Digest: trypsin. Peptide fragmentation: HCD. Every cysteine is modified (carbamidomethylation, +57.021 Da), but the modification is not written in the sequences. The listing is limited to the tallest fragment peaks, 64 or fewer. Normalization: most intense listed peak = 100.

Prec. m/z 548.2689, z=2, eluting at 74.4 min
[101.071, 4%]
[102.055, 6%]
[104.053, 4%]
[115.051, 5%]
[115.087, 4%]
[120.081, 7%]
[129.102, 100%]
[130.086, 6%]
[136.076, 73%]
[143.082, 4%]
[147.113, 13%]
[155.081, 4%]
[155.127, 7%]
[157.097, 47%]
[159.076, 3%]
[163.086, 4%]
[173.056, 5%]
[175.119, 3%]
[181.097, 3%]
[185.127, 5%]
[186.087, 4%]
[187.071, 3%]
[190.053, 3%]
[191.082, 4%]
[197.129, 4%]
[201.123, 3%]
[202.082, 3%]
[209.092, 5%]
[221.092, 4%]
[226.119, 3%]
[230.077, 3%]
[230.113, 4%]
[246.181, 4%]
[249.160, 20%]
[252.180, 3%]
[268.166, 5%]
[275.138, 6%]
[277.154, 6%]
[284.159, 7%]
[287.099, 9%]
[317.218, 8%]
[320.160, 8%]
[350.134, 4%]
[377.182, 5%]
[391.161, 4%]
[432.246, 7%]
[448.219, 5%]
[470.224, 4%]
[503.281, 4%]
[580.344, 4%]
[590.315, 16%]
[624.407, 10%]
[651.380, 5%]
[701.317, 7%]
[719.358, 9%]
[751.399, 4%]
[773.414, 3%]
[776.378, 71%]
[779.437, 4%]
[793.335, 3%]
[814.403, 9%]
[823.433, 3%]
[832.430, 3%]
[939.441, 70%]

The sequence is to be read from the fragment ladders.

The precursor ion at m/z 548.2689 carries charge 2+, so its neutral mass is 1094.523 Da.

y ladder from the C-terminus, baseline water + proton = 19.018:
y1 147.113: +128.095 = K
y2 246.181: +99.068 = V
y3 317.218: +71.037 = A
y4 432.246: +115.028 = D
y5 503.281: +71.035 = A
y6 590.315: +87.034 = S
y7 719.358: +129.043 = E
y8 776.378: +57.020 = G
y9 939.441: +163.063 = Y
From the end of the y ladder to the whole peptide (MH+): 156.09 = perhaps R, or G + V (order unknown)

In the b series, reading runs from the N-terminus and begins at a proton (1.007):
b? 157.097: +156.090 = perhaps R, or G + V (order unknown)
b? 320.160: +163.063 = Y
b? 377.182: +57.022 = G

Result: <gap 156.090>YGESADAVK, incomplete where a mass is shown.

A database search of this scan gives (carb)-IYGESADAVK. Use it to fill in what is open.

156.090: (carb)-I, 156.090 by calculation
Its calculated mass is 1094.524 Da, and the precursor gives 1094.523.

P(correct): 0.99
Assignments: a1 at 129.102; imm Y at 136.076; y8 at 776.378; y9 at 939.441; b1 at 157.097; y6 at 590.315; y1 at 147.113; y7 at 719.358; b2 at 320.160; y3 at 317.218; y4 at 432.246; imm E at 102.055; y1-NH3 at 130.086; b3 at 377.182; internal-YGE at 350.134; y9 2+ at 470.224; internal-YG at 221.092; y2 at 246.181; y5 at 503.281; internal-GE at 187.071; internal-SA at 159.076